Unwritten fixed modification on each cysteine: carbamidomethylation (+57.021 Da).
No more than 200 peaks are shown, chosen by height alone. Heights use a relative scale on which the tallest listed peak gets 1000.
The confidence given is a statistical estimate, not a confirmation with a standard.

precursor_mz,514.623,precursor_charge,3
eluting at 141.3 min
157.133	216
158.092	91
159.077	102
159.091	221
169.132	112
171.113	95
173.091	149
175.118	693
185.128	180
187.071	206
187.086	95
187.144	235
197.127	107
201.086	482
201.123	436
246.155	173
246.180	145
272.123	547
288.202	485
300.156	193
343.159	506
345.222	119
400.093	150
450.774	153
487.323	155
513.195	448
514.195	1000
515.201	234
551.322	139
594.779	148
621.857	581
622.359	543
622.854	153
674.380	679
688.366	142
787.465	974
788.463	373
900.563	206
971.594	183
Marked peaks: [(175.118, "y1"), (288.202, "y2"), (674.380, "y5"), (787.465, "y6"), (900.563, "y7"), (450.774, "y7++"), (971.594, "y8"), (621.857, "y11++"), (187.071, "b2"), (300.156, "b3"), (158.092, "y1-NH3"), (159.077, "a2"), (157.133, "int IA-CO"), (173.091, "int AE-CO"), (185.128, "int IA"), (201.086, "int AE"), (272.123, "int AAE"), (343.159, "int AAEA"), (622.359, "y11++ 13C"), (788.463, "y6 13C")]
Best hit: ADIAAEAILKEELR (0.99)
Mods: none | Chemical formula: C67H116N18O23 | Calculated mass: 1540.8461 Da | Matched intensity: 64% | Cleavages seen: 8 of 13 | Protein match: Inositol-1-monophosphatase (SPO3012, Q5LP40) | Residues: 45-58 | Neutral mass: 1540.847 Da

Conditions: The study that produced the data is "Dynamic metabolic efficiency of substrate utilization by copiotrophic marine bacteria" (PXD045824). The study covers Alteromonas macleodii and Ruegeria pomeroyi DSS-3. Sample details: strain: DSS-3; material: cells; medium: glucose + acetate. The proteins underwent trypsin digestion. Recorded on Orbitrap Fusion.